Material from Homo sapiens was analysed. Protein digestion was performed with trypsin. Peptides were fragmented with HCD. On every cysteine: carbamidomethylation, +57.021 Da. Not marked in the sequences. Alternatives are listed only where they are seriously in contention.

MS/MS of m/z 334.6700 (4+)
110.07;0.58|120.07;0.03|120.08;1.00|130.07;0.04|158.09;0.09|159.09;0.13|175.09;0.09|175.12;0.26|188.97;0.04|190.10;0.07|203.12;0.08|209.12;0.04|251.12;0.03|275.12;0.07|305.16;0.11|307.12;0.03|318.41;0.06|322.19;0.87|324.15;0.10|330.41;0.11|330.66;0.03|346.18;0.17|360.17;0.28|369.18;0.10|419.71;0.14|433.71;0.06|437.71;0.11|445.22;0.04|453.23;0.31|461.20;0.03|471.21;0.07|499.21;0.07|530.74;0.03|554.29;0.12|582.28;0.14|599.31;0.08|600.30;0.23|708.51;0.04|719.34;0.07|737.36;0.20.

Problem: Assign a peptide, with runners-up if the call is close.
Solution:
#1 KFWHHFMFR, 99%

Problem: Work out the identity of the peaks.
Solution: 175.12 y(1), 322.19 y(2), 453.23 y(3), 600.30 y(4), 737.36 y(5), 369.18 y(5)(2+), 437.71 y(6)(2+), 599.31 b(4), 158.09 y(1)-NH3, 305.16 y(2)-NH3, 445.22 b(3)-NH3, 582.28 b(4)-NH3, 719.34 b(5)-NH3, 360.17 b(5)-NH3(2+), 433.71 b(6)-NH3(2+), 330.41 parent-NH3(4+), 275.12 int(HH), 324.15 int(WH), 461.20 int(WHH), 471.21 int(FWH), 110.07 imm(H), 120.08 imm(F), 159.09 imm(W), 330.66 parent-NH3(4+) isotope

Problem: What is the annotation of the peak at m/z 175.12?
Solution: m/z 175.12: y(1), the last residue (R), charge 1+.

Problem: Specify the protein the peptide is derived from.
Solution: Cerberus (CER1, O95813), residues 132 to 140.